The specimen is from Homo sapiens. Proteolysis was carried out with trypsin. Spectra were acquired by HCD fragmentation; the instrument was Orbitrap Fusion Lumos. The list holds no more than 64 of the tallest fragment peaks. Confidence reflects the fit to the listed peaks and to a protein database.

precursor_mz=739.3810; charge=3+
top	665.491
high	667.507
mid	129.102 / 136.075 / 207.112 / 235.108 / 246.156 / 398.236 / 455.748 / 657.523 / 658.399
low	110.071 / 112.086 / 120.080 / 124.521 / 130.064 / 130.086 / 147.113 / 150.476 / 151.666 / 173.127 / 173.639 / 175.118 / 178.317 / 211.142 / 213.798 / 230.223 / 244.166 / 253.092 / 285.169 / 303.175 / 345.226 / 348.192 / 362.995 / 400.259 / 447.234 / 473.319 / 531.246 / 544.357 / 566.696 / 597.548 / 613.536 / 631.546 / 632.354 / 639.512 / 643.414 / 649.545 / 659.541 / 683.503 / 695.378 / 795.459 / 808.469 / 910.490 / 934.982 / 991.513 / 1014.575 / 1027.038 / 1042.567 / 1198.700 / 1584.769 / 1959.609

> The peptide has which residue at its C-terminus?
R = arginine.

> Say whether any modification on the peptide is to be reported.
Yes. What should be reported: trioxidation on C12.

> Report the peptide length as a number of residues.
It has 20 residues.

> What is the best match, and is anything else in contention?
YALAGRPLAELC(triox)DHNAKVAR
Confidence in the match: fairly high, 90%

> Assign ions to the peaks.
- imm H, 110.071
- imm R-17, 112.086
- imm Y, 136.075
- y1, 175.118
- a2, 207.112
- internal PL, 211.142
- b2, 235.108
- y2, 246.156
- internal DH, 253.092
- internal AGR, 285.169
- y3, 345.226
- b3, 348.192
- y7(2+), 398.236
- y8-17(2+), 447.234
- y8(2+), 455.748
- y4, 473.319
- y9(2+), 531.246
- y5, 544.357
- b6, 632.354
- y6, 658.399
- y7, 795.459
- y8, 910.490
- y17(2+), 934.982
- y18(2+), 991.513
- a10, 1014.575
- y19(2+), 1027.038
- b10, 1042.567
- y14, 1584.769

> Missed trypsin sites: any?
1, namely after K17.

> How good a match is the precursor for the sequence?
With a calculated m/z of 739.3795, the error comes to +2.0 ppm.

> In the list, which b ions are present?
b2, b3, b6 and b10.

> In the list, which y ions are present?
y1, y2, y3, y4, y5, y6, y7, y8, y9, y14, y17, y18 and y19.